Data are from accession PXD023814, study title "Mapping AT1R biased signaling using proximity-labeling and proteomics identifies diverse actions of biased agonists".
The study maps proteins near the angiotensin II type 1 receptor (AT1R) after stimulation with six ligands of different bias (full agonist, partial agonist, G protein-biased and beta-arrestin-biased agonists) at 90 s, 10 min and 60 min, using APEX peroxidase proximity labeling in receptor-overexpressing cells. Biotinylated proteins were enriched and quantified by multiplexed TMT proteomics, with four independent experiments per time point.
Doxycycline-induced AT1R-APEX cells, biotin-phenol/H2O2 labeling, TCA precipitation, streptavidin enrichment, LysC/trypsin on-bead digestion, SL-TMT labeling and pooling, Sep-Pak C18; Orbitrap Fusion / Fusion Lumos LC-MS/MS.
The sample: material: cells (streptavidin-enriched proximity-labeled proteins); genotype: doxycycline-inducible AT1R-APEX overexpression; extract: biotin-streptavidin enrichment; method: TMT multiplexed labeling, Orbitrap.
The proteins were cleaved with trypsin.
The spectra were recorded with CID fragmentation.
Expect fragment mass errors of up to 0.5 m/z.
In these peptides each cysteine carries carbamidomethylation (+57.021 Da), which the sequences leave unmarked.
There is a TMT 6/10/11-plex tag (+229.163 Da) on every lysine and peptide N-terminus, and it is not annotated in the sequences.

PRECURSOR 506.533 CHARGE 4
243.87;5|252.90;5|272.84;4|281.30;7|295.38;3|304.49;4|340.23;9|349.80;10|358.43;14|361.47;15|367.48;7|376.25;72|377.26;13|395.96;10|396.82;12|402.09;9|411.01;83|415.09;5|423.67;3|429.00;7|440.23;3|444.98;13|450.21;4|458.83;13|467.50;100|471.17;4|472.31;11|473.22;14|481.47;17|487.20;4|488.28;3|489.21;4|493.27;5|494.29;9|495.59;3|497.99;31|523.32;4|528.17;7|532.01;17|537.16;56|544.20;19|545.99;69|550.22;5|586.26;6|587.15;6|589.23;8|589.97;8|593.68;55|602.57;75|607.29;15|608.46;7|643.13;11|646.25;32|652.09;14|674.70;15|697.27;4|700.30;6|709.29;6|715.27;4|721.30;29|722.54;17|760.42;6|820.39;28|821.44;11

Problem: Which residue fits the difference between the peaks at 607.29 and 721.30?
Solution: A difference of 114.01 is observed; it matches asparagine (N), residue mass 114.04.

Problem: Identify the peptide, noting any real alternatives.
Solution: YTLNVLEDLGDGQK [very high, 99%]

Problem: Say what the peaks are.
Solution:
y1+	376.25
y7++	481.47
y8++	545.99
y9++	602.57
y10++	652.09
b2+	494.29
b3+	607.29
b4+	721.30
b5+	820.39
b7++	532.01
b9++	646.25
b10++	674.70
b12++	760.42
y2-NH3+	487.20
y3-NH3+	544.20
y7-H2O++	472.31
b8++ or b3-H2O+	589.23
y1+ iso1	377.26
b3+ iso1	608.46
b5+ iso1	821.44